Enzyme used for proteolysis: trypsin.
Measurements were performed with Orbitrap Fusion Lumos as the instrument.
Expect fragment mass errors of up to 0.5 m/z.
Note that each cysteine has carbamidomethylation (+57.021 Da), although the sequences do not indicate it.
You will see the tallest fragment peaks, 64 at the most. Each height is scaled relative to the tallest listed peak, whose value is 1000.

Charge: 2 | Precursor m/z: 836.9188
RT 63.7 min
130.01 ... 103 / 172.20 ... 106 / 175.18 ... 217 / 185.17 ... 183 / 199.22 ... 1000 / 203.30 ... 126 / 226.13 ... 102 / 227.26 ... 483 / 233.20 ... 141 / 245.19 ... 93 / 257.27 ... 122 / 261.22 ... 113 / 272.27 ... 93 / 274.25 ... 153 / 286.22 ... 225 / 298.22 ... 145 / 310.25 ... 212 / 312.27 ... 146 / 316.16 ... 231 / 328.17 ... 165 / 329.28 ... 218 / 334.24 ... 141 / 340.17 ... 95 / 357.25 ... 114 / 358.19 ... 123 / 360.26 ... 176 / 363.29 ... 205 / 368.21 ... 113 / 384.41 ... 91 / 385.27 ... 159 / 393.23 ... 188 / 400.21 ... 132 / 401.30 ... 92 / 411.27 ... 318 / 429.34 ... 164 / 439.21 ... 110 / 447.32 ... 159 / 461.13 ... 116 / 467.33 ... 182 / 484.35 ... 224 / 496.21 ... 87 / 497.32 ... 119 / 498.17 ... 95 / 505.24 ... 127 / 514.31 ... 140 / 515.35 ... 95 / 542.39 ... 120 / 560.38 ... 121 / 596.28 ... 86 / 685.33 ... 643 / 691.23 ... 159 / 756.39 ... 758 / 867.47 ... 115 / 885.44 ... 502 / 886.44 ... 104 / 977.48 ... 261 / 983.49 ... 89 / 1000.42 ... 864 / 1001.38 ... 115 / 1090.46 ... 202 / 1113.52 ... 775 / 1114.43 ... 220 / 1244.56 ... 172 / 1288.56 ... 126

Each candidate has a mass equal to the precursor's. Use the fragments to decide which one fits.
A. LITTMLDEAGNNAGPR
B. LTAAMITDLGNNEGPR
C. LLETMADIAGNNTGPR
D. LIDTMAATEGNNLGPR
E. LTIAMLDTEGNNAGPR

A

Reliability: 99%
Peak annotations:
a2: 199.22
y10: 1000.42
y11: 1113.52
y8: 756.39
y7: 685.33
y9: 885.44
b2: 227.26
b4-H2O: 411.27
y11 iso1: 1114.43
y3: 329.28
y1: 175.18
b3-H2O: 310.25
y12: 1244.56
b3: 328.17
b4: 429.34
y5: 514.31
y4: 400.21
b5: 560.38
b5-H2O: 542.39
y9-H2O: 867.47
y10 iso1: 1001.38
y9 iso1: 886.44
y2: 272.27
y5-H2O: 496.21